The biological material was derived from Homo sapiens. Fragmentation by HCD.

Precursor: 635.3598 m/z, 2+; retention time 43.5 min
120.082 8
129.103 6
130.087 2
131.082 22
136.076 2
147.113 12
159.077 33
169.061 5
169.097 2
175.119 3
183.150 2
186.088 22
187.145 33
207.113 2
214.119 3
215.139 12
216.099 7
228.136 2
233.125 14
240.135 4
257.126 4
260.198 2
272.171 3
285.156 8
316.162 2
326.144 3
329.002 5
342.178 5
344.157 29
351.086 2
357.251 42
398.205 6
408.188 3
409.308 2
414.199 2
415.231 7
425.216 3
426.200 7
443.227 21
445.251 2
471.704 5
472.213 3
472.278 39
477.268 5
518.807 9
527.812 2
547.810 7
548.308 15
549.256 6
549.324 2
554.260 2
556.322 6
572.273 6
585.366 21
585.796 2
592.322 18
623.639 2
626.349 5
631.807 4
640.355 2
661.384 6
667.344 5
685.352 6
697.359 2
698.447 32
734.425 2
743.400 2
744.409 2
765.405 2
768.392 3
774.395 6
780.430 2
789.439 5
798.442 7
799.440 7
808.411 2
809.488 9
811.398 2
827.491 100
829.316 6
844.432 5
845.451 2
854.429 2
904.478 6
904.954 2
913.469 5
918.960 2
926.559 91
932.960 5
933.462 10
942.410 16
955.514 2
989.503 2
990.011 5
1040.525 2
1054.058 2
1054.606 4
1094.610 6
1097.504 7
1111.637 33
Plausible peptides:
1) SAGQVQ[+0.9840]LIDPIK [99%]
Modifications: deamidation on Q6; Theoretical neutral mass: 1268.6976 Da; Precursor mass error: +5.8 ppm; Cleavages seen: 10 of 11; Protein match: WD repeat-containing protein 20 (WDR20, Q8TBZ3); Protein's organism: Homo sapiens; Measured neutral mass: 1268.705 Da; Order not shown by the fragments: S1-A2
Peak annotations: 147.11 = y_1, 260.20 = y_2, 357.25 = y_3, 472.28 = y_4, 585.37 = y_5, 698.45 = y_6, 827.49 = y_7, 926.56 = y_8, 527.81 = y_9 2+, 1111.64 = y_10, 556.32 = y_10 2+, 159.08 = b_2, 216.10 = b_3, 344.16 = b_4, 443.23 = b_5, 572.27 = b_6, 685.35 = b_7, 798.44 = b_8, 913.47 = b_9, 129.10 = y_1-H2O, 130.09 = y_1-NH3, 518.81 = y_9-H2O 2+, 1094.61 = y_10-NH3, 547.81 = y_10-NH3 2+, 326.14 = b_4-H2O, 425.22 = b_5-H2O, 426.20 = b_5-NH3, 554.26 = b_6-H2O, 667.34 = b_7-H2O, 780.43 = b_8-H2O, 131.08 = a_2, 316.16 = a_4, 415.23 = a_5, 626.35 = parent-H2O 2+, 186.09 = int GQ, 228.14 = int QV, 257.13 = int AGQ, 285.16 = int GQV, 414.20 = int GQVQ[+0.9840]